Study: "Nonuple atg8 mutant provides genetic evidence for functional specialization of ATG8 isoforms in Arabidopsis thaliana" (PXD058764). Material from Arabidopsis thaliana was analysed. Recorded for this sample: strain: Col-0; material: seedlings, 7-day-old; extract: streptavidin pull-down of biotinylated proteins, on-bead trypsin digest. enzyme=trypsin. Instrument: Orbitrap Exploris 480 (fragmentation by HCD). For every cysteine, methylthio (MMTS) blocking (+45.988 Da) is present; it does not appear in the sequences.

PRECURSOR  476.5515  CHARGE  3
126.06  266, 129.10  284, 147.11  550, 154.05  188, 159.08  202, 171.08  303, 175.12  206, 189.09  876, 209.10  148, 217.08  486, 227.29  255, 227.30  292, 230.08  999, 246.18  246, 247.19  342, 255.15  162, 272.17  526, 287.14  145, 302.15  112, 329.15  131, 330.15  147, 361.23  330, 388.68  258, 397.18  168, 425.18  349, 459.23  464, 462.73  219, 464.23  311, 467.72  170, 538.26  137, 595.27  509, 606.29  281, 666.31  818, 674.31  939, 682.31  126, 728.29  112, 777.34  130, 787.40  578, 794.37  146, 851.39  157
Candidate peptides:
  SESEAHIGSEEPR [99%]
Modified residues: none
Molecular formula: C57H90N18O25
Error: +0.2 ppm
Explained intensity: 36%
Backbone bonds with an ion: 6 of 12
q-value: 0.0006
Measured neutral mass: 1426.633 Da
Order taken from the database: S1-E2, S3-A5, G8-E11
Annotated peaks: 175.12: y1, 272.17: y2, 674.31: y6, 787.40: y7, 462.73: y8^2, 606.29: y11^2, 217.08: b2, 255.15: y2-NH3, 329.15: y6-NH3^2, 189.09: a2, 425.18: internal SEAH